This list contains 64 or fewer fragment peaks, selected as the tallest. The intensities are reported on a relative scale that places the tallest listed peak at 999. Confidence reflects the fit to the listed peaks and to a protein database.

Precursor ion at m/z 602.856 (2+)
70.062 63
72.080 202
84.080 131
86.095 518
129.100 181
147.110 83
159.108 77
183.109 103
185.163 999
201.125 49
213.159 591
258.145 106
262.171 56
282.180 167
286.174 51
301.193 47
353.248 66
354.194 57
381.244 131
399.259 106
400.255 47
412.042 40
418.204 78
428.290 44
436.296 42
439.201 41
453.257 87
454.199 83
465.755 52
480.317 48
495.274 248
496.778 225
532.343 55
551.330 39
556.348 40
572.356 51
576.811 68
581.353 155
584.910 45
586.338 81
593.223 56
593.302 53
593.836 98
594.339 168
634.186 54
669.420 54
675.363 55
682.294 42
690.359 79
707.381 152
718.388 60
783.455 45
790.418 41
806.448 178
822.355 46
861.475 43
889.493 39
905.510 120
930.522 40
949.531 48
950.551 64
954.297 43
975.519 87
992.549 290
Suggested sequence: VISVVK(+43.01)NFQK
Match confidence: favoured
Lower-ranked matches: none in contention
Observed mass: 1203.697 Da
Annotation: {"147.110": "y1+", "707.381": "y5+", "354.194": "y5++", "806.448": "y6+", "905.510": "y7+", "453.257": "y7++", "992.549": "y8+", "496.778": "y8++", "213.159": "b2+", "399.259": "b4+", "669.420": "b6+", "129.100": "y1-H2O+", "258.145": "y2-NH3+", "690.359": "y5-NH3+", "975.519": "y8-NH3+", "282.180": "b3-H2O+", "381.244": "b4-H2O+", "480.317": "b5-H2O+", "185.163": "a2+", "594.339": "precursor-NH3++", "286.174": "int SVV", "72.080": "imm V", "84.080": "imm K-NH3", "86.095": "imm L/I"}

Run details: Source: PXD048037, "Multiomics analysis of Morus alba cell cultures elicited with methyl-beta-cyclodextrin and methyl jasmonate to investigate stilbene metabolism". Material from Morus alba was analysed. Experimental condition: material: suspension culture cells; extract: total protein, phenol extraction, tryptic digest. The digestion used trypsin. Mass spectrometer: 6550 iFunnel Q-TOF LC/MS. Fragmentation method: CID.